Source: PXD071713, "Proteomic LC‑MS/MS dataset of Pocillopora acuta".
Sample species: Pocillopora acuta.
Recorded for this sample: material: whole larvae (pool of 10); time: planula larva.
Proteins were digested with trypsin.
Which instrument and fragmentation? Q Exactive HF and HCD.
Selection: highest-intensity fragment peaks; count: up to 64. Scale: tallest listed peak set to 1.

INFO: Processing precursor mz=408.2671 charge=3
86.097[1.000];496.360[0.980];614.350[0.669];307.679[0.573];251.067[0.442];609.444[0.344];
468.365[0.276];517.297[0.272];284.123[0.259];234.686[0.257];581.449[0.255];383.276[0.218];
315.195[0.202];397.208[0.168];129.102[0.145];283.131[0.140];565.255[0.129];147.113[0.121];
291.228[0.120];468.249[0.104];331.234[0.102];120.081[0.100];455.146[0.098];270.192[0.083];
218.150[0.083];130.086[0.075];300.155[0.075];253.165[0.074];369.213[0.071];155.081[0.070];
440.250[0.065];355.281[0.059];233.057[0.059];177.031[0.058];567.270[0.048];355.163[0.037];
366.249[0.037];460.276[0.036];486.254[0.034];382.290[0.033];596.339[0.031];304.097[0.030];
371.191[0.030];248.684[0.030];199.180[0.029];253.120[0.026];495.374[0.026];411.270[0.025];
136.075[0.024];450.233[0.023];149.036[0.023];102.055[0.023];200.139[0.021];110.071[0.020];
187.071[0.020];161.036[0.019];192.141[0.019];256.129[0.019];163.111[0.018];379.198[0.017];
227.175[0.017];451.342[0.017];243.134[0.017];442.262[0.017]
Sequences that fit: {"IRLLLPGELAK": "very strong, 99%"}
Molecular formula: C57H103N15O14; Calculated mass: 1221.7809 Da; Matched intensity: 73%; Order not fixed by the main ion series: I1-R2
Fragment matches: 147.11 = y1 +K | 218.15 = y2 +A | 331.23 = y3 +L | 460.28 = y4 +E | 517.30 = y5 +G | 614.35 = y6 +P | 307.68 = y6^2 | 270.19 = b2 +IR | 383.28 = b3 +L | 192.14 = b3^2 | 496.36 = b4 +L | 248.68 = b4^2 | 609.44 = b5 +L | 129.10 = y1-18 | 130.09 = y1-17 | 200.14 = y2-18 | 442.26 = y4-18 | 596.34 = y6-18 | 253.17 = b2-17 | 366.25 = b3-17 | 355.28 = a3 | 468.37 = a4 | 581.45 = a5 | 155.08 = int. PG | 187.07 = int. GE | 199.18 = int. LL-28 | 227.18 = int. LL | 243.13 = int. EL | 284.12 = int. PGE | 300.16 = int. GEL | 371.19 = int. GELA | 397.21 = int. LPGE | 86.10 = imm L/I | 102.06 = imm E